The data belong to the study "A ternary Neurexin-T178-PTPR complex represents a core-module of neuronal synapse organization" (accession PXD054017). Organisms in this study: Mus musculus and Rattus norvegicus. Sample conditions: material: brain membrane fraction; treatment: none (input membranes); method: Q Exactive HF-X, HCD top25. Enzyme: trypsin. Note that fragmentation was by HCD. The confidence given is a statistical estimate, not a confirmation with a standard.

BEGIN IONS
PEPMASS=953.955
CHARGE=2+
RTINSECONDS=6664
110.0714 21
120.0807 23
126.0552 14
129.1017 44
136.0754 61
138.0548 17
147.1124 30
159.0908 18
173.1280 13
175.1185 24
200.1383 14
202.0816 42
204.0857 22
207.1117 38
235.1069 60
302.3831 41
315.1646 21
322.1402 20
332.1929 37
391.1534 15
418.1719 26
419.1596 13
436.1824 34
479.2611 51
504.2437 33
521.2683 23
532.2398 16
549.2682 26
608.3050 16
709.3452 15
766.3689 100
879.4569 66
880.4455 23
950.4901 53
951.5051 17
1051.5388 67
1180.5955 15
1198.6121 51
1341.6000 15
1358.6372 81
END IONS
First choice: YASNIC(+57.02)FTALGTEFGQK 99%
Modified residues: carbamidomethylation on C6
Elemental formula: C85H127N21O27S
Matched intensity: 82%
Bond coverage: 14 of 16
Protein match: Sacsin (Sacs, Q9JLC8)
Residues: 2511-2527
Measured neutral mass: 1905.895 Da
Annotated peaks: 120.0807 (imm. F), 129.1017 (y1-H2O), 136.0754 (imm. Y), 147.1124 (y1), 202.0816 (internal SN), 207.1117 (a2), 235.1069 (b2), 315.1646 (y3-NH3), 322.1402 (b3), 332.1929 (y3), 418.1719 (b4-H2O), 419.1596 (b4-NH3), 436.1824 (b4), 479.2611 (y4), 521.2683 (a5), 532.2398 (b5-NH3), 549.2682 (b5), 608.3050 (y5), 709.3452 (y6), 766.3689 (y7), 879.4569 (y8), 880.4455 (y8 M+1), 950.4901 (y9), 951.5051 (y9 M+1), 1051.5388 (y10), 1180.5955 (y11-H2O), 1198.6121 (y11), 1341.6000 (y12-NH3), 1358.6372 (y12)